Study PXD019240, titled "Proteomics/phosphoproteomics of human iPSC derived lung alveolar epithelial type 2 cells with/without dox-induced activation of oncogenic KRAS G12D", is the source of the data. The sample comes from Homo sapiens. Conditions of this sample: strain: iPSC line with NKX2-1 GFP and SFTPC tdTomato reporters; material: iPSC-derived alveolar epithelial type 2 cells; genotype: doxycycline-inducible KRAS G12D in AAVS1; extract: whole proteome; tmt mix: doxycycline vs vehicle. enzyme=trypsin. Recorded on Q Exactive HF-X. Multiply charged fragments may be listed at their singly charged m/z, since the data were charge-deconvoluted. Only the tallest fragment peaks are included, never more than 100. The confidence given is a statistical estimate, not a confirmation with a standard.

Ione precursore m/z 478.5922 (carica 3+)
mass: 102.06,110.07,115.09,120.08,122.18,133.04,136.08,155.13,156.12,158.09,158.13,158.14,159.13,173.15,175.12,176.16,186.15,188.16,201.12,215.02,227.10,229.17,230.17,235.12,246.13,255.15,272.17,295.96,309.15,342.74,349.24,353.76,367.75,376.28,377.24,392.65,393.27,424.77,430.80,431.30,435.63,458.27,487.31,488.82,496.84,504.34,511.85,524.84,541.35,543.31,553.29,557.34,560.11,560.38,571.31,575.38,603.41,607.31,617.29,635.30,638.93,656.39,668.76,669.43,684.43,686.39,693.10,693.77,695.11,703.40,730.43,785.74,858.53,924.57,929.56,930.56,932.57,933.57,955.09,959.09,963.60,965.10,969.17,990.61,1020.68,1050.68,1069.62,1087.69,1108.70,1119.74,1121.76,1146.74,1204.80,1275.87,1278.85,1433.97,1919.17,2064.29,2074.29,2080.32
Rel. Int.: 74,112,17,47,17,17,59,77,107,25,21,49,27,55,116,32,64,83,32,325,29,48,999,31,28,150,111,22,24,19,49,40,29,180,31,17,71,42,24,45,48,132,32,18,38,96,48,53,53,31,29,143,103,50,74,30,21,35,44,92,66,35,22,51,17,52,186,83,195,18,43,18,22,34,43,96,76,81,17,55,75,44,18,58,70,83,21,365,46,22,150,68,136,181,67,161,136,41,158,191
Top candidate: [TMT6plex]-M[Oxidation]GGGSIEVSVPR
Confidence: strong
Close rivals: -
Mods: a TMT 6/10/11-plex tag on the N-terminus and oxidation on M1; Chemical formula: C57[13C]4H105N16[15N]O20S; Calculated mass: 1432.7547 Da; Precursor mass error: +0.0 ppm; Matched intensity: 26%; Cleavages seen: 6 of 11; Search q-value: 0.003; Neutral mass: 1432.755 Da; Order not fixed by the main ion series: M1-S5, S9-V10
Assigned peaks: 175.12 y1 | 272.17 y2 | 458.27 y4 | 557.34 y5 | 686.39 y6 | 635.30 b5 | 158.09 y1-NH3 | 255.15 y2-NH3 | 571.31 b5-CH4SO | 617.29 b5-H2O | 607.31 a5 | 102.06 immonium E | 230.17 whole tag